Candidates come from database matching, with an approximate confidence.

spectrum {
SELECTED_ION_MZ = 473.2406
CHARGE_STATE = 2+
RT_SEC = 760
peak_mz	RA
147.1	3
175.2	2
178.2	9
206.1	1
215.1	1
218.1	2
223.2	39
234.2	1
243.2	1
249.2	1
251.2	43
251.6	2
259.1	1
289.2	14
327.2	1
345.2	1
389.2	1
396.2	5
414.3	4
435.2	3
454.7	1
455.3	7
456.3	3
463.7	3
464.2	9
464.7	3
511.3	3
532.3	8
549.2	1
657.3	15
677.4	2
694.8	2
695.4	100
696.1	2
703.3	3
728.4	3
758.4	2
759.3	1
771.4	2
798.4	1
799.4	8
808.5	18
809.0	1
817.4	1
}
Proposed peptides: {"HIYGADAAK": 0.99}
Modified residues: none
Molecular formula: C42H64N12O13
Intensity explained: 81%
Backbone bonds with an ion: 6 of 8
Source protein: Dihydrolipoamide acetyltransferase component of pyruvate dehydrogenase complex (AB1Y20_011740, A0AB34II98)
Residues: 613-621
Taxon: Prymnesium parvum
Residues whose order the peaks leave open: G4-D6
Fragment matches:
147.1  y1+
218.1  y2+
223.2  a2+
251.2  b2+
289.2  y3+
396.2  b3-H2O+
414.3  b3+
464.2  p-H2O++
532.3  y6+
657.3  b6+
695.4  y7+
728.4  b7+
771.4  a8+
799.4  b8+
808.5  y8+

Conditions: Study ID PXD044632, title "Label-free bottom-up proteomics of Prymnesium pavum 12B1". In terms of species, the sample is from Prymnesium parvum. Experimental condition: strain: 12B1; material: lyophilized cell pellet; extract: tryptic peptides (urea/SDS lysate). Cleaved with trypsin. The peptide ions were fragmented by CID; the mass spectrometer was Orbitrap Fusion. The fragment scans are low resolution (about ±0.5 m/z).